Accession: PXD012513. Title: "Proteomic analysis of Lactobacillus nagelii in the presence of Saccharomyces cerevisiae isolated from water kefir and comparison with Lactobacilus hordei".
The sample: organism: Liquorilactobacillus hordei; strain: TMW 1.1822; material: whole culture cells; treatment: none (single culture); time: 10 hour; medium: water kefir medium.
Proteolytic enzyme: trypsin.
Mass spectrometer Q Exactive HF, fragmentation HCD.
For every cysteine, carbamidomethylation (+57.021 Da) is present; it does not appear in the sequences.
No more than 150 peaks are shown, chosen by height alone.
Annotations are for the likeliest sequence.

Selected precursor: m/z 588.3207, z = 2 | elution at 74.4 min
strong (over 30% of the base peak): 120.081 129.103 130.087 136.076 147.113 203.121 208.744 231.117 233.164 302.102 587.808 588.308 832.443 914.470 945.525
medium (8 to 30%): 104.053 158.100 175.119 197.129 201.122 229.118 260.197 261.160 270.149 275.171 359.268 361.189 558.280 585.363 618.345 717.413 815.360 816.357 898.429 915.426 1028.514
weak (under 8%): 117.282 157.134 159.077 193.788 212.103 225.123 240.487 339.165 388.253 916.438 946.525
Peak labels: 104.053 is imm(M); 129.103 is y1-H2O; 130.087 is y1-NH3; 147.113 is y1; 203.121 is a2; 231.117 is b2; 275.171 is y2; 388.253 is y3; 618.345 is y5; 717.413 is y6; 832.443 is y7; 945.525 is y8; 946.525 is y8 13C
Putative peptide: MVLDVTEIQK - 99%
Calculated mass: 1174.6268 Da
Precursor mass error: +0.1 ppm
Intensity explained: 38%